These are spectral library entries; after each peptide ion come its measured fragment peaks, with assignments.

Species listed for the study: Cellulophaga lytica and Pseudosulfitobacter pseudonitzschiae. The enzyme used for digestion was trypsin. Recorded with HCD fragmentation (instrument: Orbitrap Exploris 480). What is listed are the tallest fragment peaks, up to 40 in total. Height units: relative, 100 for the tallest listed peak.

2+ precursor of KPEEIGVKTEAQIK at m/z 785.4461
-----
1441.790   19 <y13>
1344.737   18 <y12>
1310.692   13 <b12>
1215.698   14 <y11>
1182.628   11 <b11>
1111.603   9 <b10>
1086.652   20 <y10>
973.568   42 <y9>
916.555   6 <y8>
881.507   7 <b8>
827.462   6
817.481   18 <y7>
776.442   75 <p-H2O^2+>
768.416   8
753.413   28 <b7>
721.399   100 <y13^2+>
712.396   41 <b13^2+>
703.390   12 <b13-H2O^2+>
698.392   14
689.384   15 <y6>
672.873   17 <y12^2+>
671.378   8 <y6-H2O>
655.851   26 <b12^2+>
654.344   7 <b6>
647.340   10 <b12-NH3^2+>
646.846   6 <b12-H2O^2+>
597.326   29 <b5>
569.330   6 <a5>
525.263   7
484.241   12 <b4>
459.294   17 <y4>
388.257   6 <y3>
356.145   11 <int PEE>
355.199   9 <b3>
337.188   10 <b3-H2O>
261.160   7
260.197   16 <y2>
226.155   17 <b2>
147.113   9 <y1>
129.102   18 <y1-H2O>
-----
Conf.: high

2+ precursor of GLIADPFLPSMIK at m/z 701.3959
-----
1119.621   8
1118.593   39 <y10>
1048.574   8
1047.554   29 <y9>
932.530   100 <y8>
835.475   10 <y7>
688.409   12 <y6>
684.394   48
683.407   25
673.336   5 <int PFLPSM>
575.323   58 <y5>
555.320   8
513.834   6
484.281   6
470.262   5 <b5>
466.764   13 <y8^2+>
460.278   10
429.220   5 <int LPSM>
409.214   8
408.145   6
360.158   6 <int DPF>
358.218   5
355.233   10 <b4>
347.196   6
338.211   4
329.185   6
316.137   4
300.156   15 <int IAD>
294.185   9
284.198   32 <b3>
245.132   7 <int MI>
242.152   8
239.178   6
218.152   7
185.130   6 <int IA>
171.113   12 <b2>
147.114   7 <y1>
143.118   18 <a2>
129.103   5 <y1-H2O>
120.082   6 <immonium F>
-----
Conf.: high

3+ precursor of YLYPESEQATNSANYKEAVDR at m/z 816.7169
-----
1438.700   7 <y13>
1367.657   10 <y12>
1266.609   8 <y11>
1152.566   7 <y10>
1087.478   10
1086.504   26 <y19^2+>
1077.990   5 <y19-NH3^2+>
1065.537   5 <y9>
1004.966   100 <y18^2+>
996.457   19 <y18-NH3^2+>
995.961   7 <y18-H2O^2+>
994.498   8 <y8>
956.438   15 <y17^2+>
947.930   4 <y17-NH3^2+>
891.919   28 <y16^2+>
883.407   5 <y16-NH3^2+>
880.455   6 <y7>
848.403   6 <y15^2+>
783.881   8 <y14^2+>
775.370   5 <y14-NH3^2+>
724.667   33 <y19^3+>
719.850   9 <y13^2+>
717.391   9 <y6>
684.332   7 <y12^2+>
670.313   51 <y18^3+>
664.310   6
642.275   5 <int PESEQA>
589.293   10 <y5>
571.234   6 <int PESEQ>
460.257   9 <y4>
443.179   5 <int PESE>
440.219   6 <b3>
395.197   4
314.135   5 <int PES>
277.155   62 <b2>
249.160   60 <a2>
227.103   10 <int PE>
199.108   6 <int PE-CO>
175.119   12 <y1>
136.076   53 <immonium Y>
-----
Conf.: high